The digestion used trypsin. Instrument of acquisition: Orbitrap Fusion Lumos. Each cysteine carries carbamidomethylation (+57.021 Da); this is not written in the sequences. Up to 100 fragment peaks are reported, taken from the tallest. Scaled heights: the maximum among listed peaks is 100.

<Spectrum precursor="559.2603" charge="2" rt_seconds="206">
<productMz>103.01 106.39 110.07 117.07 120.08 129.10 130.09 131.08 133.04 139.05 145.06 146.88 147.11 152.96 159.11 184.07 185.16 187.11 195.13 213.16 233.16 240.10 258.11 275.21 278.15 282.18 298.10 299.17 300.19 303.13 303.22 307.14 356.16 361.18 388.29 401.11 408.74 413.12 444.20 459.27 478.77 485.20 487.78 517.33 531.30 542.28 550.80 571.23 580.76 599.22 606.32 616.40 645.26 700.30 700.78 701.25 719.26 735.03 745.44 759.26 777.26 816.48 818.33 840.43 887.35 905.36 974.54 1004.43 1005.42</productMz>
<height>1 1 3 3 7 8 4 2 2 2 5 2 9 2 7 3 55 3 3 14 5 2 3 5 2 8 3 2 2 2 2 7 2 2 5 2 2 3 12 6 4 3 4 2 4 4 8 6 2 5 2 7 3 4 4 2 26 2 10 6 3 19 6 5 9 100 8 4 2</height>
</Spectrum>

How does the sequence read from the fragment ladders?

The precursor at m/z 559.2603, charge 2+, has a neutral mass of 1116.506 Da.

y-ion series, C-terminus onward, starting at 19.018 (water plus a proton):
y1 147.11: +128.09 = K
y2 307.14: +160.03 = C(+57.02)
y3 444.20: +137.06 = H
y5 719.26: +275.06 = a mass that would fit C(+57.02) + D
y6 818.33: +99.07 = V
y7 905.36: +87.03 = S
y8 1004.43: +99.07 = V
Step from the last y ion to MH+: 113.08 = L/I

We read the b series from the N-terminus, starting from a proton (1.007):
b2 213.16: +212.15 = a mass that would fit L/I + V
b3 300.19: +87.03 = S

Sequence with mass gaps: LVSV{275.06}HCK. L = Leu or Ile.

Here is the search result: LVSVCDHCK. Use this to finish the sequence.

Gap 275.06 -> C[Carbamidomethyl]D (275.058)
Total: 1116.506 Da calculated, 1116.506 Da from the precursor.

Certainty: 0.99
Ion assignments: 110.07 [imm H] | 129.10 [y1-H2O] | 130.09 [y1-NH3] | 133.04 [imm C(cam)] | 147.11 [y1] | 159.11 [int. VS-CO] | 185.16 [a2] | 187.11 [int. VS] | 213.16 [b2] | 282.18 [b3-H2O] | 298.10 [int. HC] | 300.19 [b3] | 307.14 [y2] | 413.12 [int. CDH] | 444.20 [y3] | 701.25 [y5-H2O] | 719.26 [y5] | 818.33 [y6] | 887.35 [y7-H2O] | 905.36 [y7] | 1004.43 [y8]